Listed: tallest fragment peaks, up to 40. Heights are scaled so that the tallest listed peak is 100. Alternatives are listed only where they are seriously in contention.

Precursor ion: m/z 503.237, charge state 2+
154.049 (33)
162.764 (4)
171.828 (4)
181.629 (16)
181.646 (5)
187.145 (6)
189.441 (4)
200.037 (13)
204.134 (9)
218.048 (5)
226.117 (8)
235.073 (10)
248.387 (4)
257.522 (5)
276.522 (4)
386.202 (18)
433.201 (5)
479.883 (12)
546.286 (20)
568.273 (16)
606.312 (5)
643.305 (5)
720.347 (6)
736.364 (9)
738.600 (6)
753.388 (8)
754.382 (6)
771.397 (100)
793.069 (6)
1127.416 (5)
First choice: SM(ox)PQLNDGK
Probability: 99%
Elemental formula: C40H68N12O16S
Intensity explained: 54%
Bond coverage: 4 of 8
Protein: Histone H1 (HHO1, P53551)
Species: Saccharomyces cerevisiae
Precursor neutral mass: 1004.459 Da
What each peak is:
204.134	y2+
226.117	internal PQ
235.073	b2+
386.202	y7++
433.201	y4+
546.286	y5+
568.273	internal PQLND
753.388	y7-H2O+
771.397	y7+

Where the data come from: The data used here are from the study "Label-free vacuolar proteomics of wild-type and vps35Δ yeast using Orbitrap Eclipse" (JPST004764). The sample was taken from Saccharomyces cerevisiae. Sample conditions: strain: BY4741; material: isolated vacuoles; genotype: vps35 deletion; time: stationary phase. The peptides result from digestion with trypsin. Spectra were acquired by HCD fragmentation; the instrument was Orbitrap Eclipse.